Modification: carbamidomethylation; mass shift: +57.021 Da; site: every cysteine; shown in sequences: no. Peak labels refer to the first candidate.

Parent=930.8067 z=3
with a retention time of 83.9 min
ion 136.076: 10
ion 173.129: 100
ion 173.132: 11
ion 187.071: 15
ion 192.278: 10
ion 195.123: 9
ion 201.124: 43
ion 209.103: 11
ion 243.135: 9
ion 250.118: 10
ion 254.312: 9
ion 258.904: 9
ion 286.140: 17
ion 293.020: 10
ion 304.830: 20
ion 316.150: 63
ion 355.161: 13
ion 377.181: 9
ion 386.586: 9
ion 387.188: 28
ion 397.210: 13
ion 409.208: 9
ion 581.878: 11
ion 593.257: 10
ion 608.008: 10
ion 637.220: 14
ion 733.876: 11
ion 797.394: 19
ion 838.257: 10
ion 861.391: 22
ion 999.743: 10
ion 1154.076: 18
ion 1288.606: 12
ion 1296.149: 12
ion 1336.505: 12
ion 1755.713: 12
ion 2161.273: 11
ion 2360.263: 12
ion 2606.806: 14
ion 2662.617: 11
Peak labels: 173.129 (a2), 316.150 (b3), 201.124 (b2), 387.188 (b4), 861.391 (y7), 797.394 (y7-CH4SO), 286.140 (int DAV), 187.071 (int DA), 1288.606 (y11), 209.103 (int HA), 136.076 (immonium Y), 377.181 (int NYV), 409.208 (y3), 243.135 (int LE)
Assignment: SIDAVVDVTNYVLLELGQPM(+15.99)HAFDK (90%)
Modifications: oxidation on M20 | Elemental formula: C125H196N30O40S | Mass error: +1.3 ppm | Share of listed intensity explained: 55% | Cleavages seen: 6 of 24 | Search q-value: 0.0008

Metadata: The sample originates from Escherichia coli. Sample details: strain: K-12 BW25113; material: cell lysate (soluble high molecular weight proteome); treatment: crosslinked with disuccinimidyl suberate; extract: SEC fractions pooled, SCX and hSAX fractionation; fraction: SCX 18, hSAX 10. Digested with trypsin. The instrument used was Q Exactive.